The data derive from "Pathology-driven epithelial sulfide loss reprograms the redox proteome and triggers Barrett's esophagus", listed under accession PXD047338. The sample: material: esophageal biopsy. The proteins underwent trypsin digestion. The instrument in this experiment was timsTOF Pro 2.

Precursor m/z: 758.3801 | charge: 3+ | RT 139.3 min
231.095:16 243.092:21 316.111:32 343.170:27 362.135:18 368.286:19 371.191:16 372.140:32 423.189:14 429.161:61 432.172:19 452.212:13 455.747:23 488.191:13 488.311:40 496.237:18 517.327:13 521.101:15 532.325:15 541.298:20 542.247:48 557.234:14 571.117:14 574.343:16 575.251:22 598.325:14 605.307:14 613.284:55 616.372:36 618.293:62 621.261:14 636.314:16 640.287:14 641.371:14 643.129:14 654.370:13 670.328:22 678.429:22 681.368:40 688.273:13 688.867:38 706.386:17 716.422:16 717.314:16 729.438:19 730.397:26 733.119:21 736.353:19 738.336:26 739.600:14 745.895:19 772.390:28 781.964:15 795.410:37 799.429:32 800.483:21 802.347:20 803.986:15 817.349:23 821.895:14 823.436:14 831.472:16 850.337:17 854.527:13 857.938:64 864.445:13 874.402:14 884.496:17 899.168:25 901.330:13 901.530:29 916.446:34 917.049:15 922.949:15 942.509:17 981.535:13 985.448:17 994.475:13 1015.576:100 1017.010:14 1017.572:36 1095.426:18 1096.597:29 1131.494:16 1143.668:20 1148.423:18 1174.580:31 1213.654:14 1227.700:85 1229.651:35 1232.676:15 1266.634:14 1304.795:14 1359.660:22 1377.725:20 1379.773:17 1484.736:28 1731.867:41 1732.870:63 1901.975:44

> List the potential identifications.
* (+42.01)-AEEGIAAGGVM(+15.99)DVNTALQEVLK [confident, 99%]

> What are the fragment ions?
y9 1015.576 | y17-NH3 2+ 857.938 | y17 13C 1732.870 | b4 429.161 | b6 613.284 | b5 542.247 | y19 1901.975 | y17 1731.867 | y4 488.311 | y12 2+ 688.867 | y15 2+ 795.410 | y5 616.372 | y11 1229.651 | internal EEG 316.111 | b3 372.140 | y8 901.530 | y12-NH3 1359.660 | y7 800.483 | y6 729.438 | internal VM(+15.99)D 362.135 | y8-NH3 884.496 | y19-H2O 2+ 942.509 | internal LQE 371.191

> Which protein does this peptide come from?
Small ribosomal subunit protein eS12 (RPS12, P25398), residues 2 to 23.

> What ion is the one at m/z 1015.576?
m/z 1015.576 is labelled y9, which refers to the last 9 residues (NTALQEVLK), charge 1+.

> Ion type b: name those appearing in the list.
b3, b4, b5 and b6.

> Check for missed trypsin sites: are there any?
Missed sites: 0.